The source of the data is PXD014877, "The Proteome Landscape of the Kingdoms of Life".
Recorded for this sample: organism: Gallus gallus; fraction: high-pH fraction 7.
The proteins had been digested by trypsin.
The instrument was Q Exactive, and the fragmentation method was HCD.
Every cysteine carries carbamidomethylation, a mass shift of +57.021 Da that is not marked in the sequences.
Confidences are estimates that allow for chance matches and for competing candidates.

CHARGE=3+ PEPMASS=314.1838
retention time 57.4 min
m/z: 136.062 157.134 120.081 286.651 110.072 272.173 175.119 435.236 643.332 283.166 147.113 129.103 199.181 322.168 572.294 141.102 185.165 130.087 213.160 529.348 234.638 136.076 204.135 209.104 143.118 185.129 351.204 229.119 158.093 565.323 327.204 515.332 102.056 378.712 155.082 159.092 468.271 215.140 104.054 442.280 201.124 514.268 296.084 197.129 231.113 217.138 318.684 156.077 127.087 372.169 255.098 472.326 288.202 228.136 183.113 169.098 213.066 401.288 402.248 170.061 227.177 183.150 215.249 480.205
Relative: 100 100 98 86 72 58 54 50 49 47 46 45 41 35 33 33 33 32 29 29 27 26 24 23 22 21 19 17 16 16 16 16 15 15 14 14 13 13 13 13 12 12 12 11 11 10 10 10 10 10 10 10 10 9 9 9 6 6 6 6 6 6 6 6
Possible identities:
1. ALIAHYPR 0.99
Mods: none
Error: +0.6 ppm
Bonds covered: 6 of 7
Precursor neutral mass: 939.530 Da
Annotation: 175.12 y_1 | 272.17 y_2 | 435.24 y_3 | 572.29 y_4 | 286.65 y_4++ | 643.33 y_5 | 322.17 y_5++ | 378.71 y_6++ | 185.13 b_2 | 158.09 y_1-NH3 | 157.13 a_2 | 372.17 internal-AHY | 110.07 H immonium | 136.08 Y immonium